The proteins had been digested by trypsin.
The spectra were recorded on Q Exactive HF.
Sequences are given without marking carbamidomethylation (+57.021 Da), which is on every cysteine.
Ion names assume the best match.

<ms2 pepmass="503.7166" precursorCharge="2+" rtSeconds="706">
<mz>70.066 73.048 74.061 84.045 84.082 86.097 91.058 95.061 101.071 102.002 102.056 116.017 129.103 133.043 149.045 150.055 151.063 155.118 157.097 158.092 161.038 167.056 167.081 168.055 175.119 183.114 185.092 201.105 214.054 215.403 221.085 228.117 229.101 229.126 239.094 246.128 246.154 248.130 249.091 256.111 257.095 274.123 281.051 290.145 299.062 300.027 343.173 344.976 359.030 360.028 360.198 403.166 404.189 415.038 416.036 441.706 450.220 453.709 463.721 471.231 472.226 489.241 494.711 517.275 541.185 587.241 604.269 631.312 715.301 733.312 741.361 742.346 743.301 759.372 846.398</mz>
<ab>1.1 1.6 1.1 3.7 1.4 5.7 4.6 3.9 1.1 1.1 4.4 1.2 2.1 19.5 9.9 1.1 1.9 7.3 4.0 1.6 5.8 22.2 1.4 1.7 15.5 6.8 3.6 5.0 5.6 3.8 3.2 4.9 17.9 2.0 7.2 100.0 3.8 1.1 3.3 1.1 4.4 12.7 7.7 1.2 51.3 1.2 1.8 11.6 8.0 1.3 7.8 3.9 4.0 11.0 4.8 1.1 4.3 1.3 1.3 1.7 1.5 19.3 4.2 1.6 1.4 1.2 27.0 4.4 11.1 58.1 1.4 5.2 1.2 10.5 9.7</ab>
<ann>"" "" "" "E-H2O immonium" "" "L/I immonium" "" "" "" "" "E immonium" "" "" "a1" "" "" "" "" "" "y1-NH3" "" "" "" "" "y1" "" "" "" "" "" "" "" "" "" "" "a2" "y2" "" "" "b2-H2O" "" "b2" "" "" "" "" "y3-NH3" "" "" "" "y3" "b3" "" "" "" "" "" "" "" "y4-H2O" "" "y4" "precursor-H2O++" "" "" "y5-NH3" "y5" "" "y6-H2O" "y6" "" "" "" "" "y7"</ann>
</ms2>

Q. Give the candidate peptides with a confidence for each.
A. CLEDENAR
Confidence in the match: confident, 99%

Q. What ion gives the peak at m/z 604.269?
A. You are looking at y5 at m/z 604.269, which corresponds to the last 5 residues (DENAR), charge 1+.

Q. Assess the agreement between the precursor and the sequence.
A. The m/z should be 503.7166 in theory, so the error is +0.1 ppm.

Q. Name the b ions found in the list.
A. b2 and b3.